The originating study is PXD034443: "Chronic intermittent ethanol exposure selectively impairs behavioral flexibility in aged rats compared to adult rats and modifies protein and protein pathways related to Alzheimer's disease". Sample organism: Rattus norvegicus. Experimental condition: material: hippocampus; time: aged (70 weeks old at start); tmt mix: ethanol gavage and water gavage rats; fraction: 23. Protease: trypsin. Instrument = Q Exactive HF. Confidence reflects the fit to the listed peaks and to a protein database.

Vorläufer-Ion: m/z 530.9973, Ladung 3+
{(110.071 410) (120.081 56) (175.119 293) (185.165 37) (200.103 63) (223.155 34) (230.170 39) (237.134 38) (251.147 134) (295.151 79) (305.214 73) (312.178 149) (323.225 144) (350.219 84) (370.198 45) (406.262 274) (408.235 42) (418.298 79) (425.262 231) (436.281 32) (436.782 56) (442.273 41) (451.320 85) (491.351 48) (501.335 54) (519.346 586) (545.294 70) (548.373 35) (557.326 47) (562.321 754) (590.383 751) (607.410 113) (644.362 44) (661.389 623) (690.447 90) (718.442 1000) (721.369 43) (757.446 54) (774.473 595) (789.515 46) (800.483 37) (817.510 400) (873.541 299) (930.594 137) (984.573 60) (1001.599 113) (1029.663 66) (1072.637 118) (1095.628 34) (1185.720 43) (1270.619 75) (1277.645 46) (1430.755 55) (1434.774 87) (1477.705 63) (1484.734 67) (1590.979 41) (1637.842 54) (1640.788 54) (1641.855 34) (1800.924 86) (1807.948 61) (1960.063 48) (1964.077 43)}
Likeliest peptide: [TMTpro]-TIAQVLVHLHR
Estimated confidence: 99%
PTMs: a TMTpro tag on the N-terminus | Molecular formula: C66[13C]7H124N20[15N]2O17 | Mass error: +0.7 ppm | Matched intensity: 81% | Cleavages seen: 10 of 10 | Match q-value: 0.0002 | Protein's organism: Rattus norvegicus | Residues whose order the peaks leave open: none
Fragment annotation: y1 = 175.12 | y2 = 312.18 | y3 = 425.26 | y4 = 562.32 | y5 = 661.39 | y6 = 774.47 | y7 = 873.54 | y8 = 1001.60 | y9 = 1072.64 | y10 = 1185.72 | b1 = 406.26 | b2 = 519.35 | b3 = 590.38 | b4 = 718.44 | b5 = 817.51 | b6 = 930.59 | b7 = 1029.66 | y2-NH3 = 295.15 | y3-NH3 = 408.24 | y4-NH3 = 545.29 | y5-NH3 = 644.36 | y6-NH3 = 757.45 | y8-NH3 = 984.57 | b2-H2O = 501.34 | b5-NH3 = 800.48 | a2 = 491.35 | a4 = 690.45 | a5 = 789.52 | prec = 1590.98 | AQ internal = 200.10 | VH internal = 237.13 | LVH internal = 350.22 | Imm-H = 110.07 | intact tag = 305.21